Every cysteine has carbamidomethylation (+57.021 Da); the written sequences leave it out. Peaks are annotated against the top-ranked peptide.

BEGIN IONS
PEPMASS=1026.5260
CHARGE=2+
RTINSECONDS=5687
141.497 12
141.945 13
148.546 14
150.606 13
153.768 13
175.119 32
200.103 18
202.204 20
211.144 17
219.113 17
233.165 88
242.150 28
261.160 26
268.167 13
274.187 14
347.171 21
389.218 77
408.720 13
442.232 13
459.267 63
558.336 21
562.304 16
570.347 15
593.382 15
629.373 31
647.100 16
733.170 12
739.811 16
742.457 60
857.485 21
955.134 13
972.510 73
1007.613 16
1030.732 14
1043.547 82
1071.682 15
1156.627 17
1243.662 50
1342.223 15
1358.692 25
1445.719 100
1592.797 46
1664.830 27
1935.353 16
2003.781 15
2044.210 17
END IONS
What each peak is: 175.12 [y1 +R]; 274.19 [y2 +V]; 459.27 [y4 +AN]; 558.34 [y5 +V]; 629.37 [y6 +A]; 742.46 [y7 +I]; 857.49 [y8 +D]; 972.51 [y9 +D]; 1043.55 [y10 +A]; 1156.63 [y11 +L]; 1243.66 [y12 +S]; 1358.69 [y13 +D]; 1445.72 [y14 +S]; 1592.80 [y15 +F]; 261.16 [b2 +FL]; 389.22 [b3 +Q]; 1664.83 [b16]; 233.17 [a2]; 200.10 [int. QA]; 219.11 [int. AF]; 242.15 [int. LQ]; 347.17 [int. QAF]
Putative IDs: {"FLQAFSDSLADDIAVANVR": 0.99}
Cleavages seen: 17 of 18
Residues whose order the peaks leave open: F1-L2

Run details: The protease used was trypsin. The mass spectrometer used for acquisition was Q Exactive.